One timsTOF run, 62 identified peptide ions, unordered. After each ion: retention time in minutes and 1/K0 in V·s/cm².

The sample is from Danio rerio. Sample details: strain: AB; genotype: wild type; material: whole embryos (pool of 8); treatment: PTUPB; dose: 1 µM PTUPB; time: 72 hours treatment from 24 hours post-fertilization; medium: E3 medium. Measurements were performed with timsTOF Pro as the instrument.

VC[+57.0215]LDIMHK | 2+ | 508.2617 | 32.0 min | 0.817
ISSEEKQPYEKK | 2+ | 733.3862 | 17.4 min | 0.976
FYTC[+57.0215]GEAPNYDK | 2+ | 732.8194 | 43.1 min | 0.970
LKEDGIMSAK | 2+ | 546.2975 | 24.1 min | 0.861
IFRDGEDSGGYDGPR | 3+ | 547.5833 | 59.7 min | 0.798
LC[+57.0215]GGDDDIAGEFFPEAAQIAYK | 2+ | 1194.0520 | 66.9 min | 1.220
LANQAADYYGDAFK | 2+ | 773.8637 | 54.4 min | 1.008
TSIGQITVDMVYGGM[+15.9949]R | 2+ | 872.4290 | 66.5 min | 1.069
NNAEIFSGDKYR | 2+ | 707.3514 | 27.9 min | 0.984
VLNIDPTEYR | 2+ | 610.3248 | 56.4 min | 0.903
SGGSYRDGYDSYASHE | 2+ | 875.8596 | 23.6 min | 1.012
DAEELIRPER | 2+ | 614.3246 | 28.4 min | 0.886
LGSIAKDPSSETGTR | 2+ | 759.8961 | 22.8 min | 0.953
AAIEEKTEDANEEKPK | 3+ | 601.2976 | 19.3 min | 0.849
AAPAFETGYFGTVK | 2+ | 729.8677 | 60.9 min | 0.982
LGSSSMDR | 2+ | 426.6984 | 18.5 min | 0.745
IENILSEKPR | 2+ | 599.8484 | 29.6 min | 0.899
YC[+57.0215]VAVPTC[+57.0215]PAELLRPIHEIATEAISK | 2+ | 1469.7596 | 68.4 min | 1.390
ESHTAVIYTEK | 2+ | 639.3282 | 23.2 min | 0.906
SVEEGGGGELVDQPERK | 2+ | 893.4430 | 24.6 min | 1.058
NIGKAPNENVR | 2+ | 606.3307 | 20.1 min | 0.903
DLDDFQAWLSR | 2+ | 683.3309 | 66.9 min | 0.932
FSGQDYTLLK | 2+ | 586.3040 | 57.6 min | 0.872
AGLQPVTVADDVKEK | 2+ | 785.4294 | 62.4 min | 1.058
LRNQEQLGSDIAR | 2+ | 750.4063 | 25.4 min | 0.981
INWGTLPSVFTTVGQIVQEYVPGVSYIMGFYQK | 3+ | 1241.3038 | 69.7 min | 1.087
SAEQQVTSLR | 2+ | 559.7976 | 24.9 min | 0.839
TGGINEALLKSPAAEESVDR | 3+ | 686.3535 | 64.5 min | 0.836
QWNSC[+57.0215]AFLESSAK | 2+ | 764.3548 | 57.5 min | 0.991
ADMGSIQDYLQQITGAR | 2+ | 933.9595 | 67.3 min | 1.085
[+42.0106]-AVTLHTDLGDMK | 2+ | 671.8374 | 58.1 min | 0.956
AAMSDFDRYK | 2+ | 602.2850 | 27.9 min | 0.896
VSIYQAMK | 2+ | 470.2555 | 31.7 min | 0.791
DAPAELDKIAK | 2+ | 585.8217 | 57.9 min | 0.900
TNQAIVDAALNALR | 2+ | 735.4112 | 67.4 min | 0.960
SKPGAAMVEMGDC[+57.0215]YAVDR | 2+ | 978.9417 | 64.3 min | 1.113
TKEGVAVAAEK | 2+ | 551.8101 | 19.2 min | 0.870
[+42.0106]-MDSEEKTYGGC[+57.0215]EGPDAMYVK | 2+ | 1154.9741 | 51.2 min | 1.211
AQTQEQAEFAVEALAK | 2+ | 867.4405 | 57.9 min | 1.065
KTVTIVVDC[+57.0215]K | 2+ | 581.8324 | 26.4 min | 0.876
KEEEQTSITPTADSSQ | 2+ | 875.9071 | 23.1 min | 1.024
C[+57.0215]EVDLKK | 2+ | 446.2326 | 19.6 min | 0.761
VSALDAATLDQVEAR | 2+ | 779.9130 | 56.0 min | 1.040
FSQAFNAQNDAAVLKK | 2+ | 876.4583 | 62.9 min | 1.115
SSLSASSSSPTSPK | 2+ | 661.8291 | 21.0 min | 0.916
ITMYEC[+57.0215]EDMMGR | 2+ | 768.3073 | 54.5 min | 0.982
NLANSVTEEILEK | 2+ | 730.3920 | 63.8 min | 0.974
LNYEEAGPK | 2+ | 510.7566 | 23.5 min | 0.788
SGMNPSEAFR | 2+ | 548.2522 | 29.7 min | 0.810
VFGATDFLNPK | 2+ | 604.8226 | 67.3 min | 0.858
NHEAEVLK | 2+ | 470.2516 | 18.9 min | 0.804
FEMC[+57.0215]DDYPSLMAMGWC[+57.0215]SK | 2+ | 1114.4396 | 67.4 min | 1.183
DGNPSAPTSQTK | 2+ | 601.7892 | 17.6 min | 0.850
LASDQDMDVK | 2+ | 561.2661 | 23.3 min | 0.847
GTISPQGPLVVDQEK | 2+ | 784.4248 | 52.8 min | 0.997
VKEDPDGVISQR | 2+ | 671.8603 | 24.0 min | 0.934
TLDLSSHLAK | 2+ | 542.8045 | 29.9 min | 0.877
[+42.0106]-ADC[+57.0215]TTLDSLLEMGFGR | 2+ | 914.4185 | 67.2 min | 1.131
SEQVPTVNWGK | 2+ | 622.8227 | 52.0 min | 0.871
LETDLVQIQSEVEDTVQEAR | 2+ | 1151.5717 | 66.2 min | 1.261
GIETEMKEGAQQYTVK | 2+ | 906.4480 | 61.4 min | 1.123
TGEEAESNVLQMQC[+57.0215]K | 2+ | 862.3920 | 44.7 min | 1.037